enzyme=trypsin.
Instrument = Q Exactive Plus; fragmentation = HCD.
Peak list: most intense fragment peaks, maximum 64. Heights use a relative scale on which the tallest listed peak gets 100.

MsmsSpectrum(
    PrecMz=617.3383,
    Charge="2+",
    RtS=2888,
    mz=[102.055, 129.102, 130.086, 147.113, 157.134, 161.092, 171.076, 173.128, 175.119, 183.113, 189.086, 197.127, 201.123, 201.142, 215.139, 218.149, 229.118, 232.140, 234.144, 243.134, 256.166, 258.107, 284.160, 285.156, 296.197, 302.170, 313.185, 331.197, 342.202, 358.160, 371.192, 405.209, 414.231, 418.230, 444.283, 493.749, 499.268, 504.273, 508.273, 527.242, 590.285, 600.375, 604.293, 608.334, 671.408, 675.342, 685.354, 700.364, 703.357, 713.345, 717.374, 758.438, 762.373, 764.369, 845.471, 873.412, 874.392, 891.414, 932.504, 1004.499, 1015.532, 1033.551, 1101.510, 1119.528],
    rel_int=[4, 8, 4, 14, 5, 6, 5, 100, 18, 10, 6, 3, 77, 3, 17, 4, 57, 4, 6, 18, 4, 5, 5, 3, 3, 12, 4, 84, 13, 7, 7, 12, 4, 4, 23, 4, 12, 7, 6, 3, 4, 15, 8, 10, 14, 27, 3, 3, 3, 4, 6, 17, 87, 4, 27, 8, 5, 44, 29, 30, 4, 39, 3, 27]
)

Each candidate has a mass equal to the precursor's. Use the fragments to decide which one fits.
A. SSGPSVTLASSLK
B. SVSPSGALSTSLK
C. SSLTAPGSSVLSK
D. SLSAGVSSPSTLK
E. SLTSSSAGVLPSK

E. Matched fragment ions of the b and y series: 1 for A, 2 for B, 3 for C, 3 for D and 12 for E.

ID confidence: 99%
Fragment assignments: 129.102 y1-H2O, 130.086 y1-NH3, 147.113 y1, 161.092 int(TS-CO), 171.076 int(TS-H2O), 173.128 a2, 183.113 b2-H2O, 189.086 int(TS), 197.127 int(LT-H2O), 201.123 b2, 215.139 int(LT), 234.144 y2, 284.160 b3-H2O, 302.170 b3, 313.185 y3-H2O, 331.197 y3, 371.192 b4-H2O, 414.231 y9-H2O++, 444.283 y4, 508.273 y11-H2O++, 600.375 y6, 608.334 precursor-H2O++, 671.408 y7, 758.438 y8, 845.471 y9, 932.504 y10, 1015.532 y11-H2O, 1033.551 y11
Likely co-fragmented peptide: IDLESGNVTER, 2+, precursor 616.81. Ions: 175.119 y1, 229.118 b2, 342.202 b3, 405.209 y3, 504.273 y4, 675.342 y6, 762.373 y7, 891.414 y8, 1004.499 y9, 1119.528 y10